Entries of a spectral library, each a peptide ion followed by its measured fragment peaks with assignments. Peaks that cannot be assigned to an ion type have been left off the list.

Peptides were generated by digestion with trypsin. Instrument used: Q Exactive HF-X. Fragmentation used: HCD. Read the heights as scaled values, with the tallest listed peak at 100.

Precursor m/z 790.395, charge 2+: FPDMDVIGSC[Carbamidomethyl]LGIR
120.083 [21] (F immonium)
175.122 [11] (y1)
185.094 [3] (int. PD-CO)
213.090 [24] (int. PD)
217.137 [23] (a2)
245.133 [12] (b2)
342.146 [3] (b3-H2O)
344.131 [11] (int. PDM)
345.229 [8] (y3)
346.147 [3] (int. MDV)
360.160 [28] (b3)
362.106 [7] (int. DMD)
458.312 [3] (y4)
459.161 [33] (int. PDMD)
463.208 [7] (a4)
491.204 [7] (b4)
558.231 [21] (int. PDMDV)
588.221 [5] (b5-H2O)
606.231 [25] (b5)
618.352 [6] (y5)
671.315 [9] (int. PDMDVI)
705.385 [8] (y6)
716.861 [23] (y13²⁺)
762.403 [100] (y7)
781.392 [5] (prec-H2O²⁺)
781.884 [4] (prec-NH3²⁺)
818.384 [7] (b7)
875.489 [82] (y8)
974.558 [31] (y9)
1089.588 [34] (y10)
1220.633 [17] (y11)
1335.657 [28] (y12)
Estimated confidence: 99%

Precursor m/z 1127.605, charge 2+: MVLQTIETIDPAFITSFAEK
201.090 [16] (int. AE)
203.125 [25] (a2)
231.120 [50] (b2)
242.154 [28] (int. LQ)
344.206 [24] (b3)
472.266 [24] (b4)
555.298 [30] (b5-H2O)
573.311 [20] (b5)
581.301 [16] (y5)
668.382 [24] (b6-H2O)
682.353 [26] (y6)
686.393 [16] (b6)
795.438 [19] (y7)
1110.600 [100] (y10)
1225.627 [70] (y11)
1338.710 [34] (y12)
1439.761 [36] (y13)
1568.809 [55] (y14)
1681.877 [16] (y15)
1782.938 [17] (y16)
Estimated confidence: 99%